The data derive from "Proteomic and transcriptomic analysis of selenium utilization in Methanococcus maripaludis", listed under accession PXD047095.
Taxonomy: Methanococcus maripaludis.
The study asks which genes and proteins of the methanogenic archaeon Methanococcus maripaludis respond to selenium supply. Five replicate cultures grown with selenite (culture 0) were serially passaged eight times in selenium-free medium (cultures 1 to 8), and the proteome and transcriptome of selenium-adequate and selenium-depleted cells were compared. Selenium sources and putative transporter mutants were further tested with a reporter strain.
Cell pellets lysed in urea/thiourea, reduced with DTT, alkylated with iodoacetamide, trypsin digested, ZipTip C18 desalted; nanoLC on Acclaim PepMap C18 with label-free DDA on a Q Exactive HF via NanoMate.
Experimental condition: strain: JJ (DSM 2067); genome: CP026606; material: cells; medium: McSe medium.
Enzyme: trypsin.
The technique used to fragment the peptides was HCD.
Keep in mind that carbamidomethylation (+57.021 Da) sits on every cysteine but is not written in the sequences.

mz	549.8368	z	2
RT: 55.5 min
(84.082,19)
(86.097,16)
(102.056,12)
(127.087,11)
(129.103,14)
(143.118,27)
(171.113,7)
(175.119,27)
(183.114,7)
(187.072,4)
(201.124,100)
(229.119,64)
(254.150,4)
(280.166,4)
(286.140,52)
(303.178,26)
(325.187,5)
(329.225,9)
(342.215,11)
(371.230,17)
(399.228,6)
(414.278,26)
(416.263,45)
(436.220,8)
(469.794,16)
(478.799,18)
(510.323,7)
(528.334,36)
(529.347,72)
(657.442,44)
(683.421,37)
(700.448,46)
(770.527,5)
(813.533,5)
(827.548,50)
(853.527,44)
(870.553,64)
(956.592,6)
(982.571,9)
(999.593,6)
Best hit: VEGIK(+43.01)LIQR
Confidence in the match: more likely than not
Also possible: (+43.01)-VEGIKLIQR (less likely)
Measured neutral mass: 1097.659 Da
Explained peaks (top candidate): L/I immonium 86.097 | E immonium 102.056 | internal GI-CO 143.118 | internal GI 171.113 | y1 175.119 | internal EG 187.072 | a2 201.124 | b2 229.119 | b3 286.140 | y2 303.178 | internal GIK(+43.01) 342.215 | a4 371.230 | b4 399.228 | y3 416.263 | y4 529.347 | y5 700.448 | y6 813.533 | y7-NH3 853.527 | y7 870.553 | y8-NH3 982.571 | y8 999.593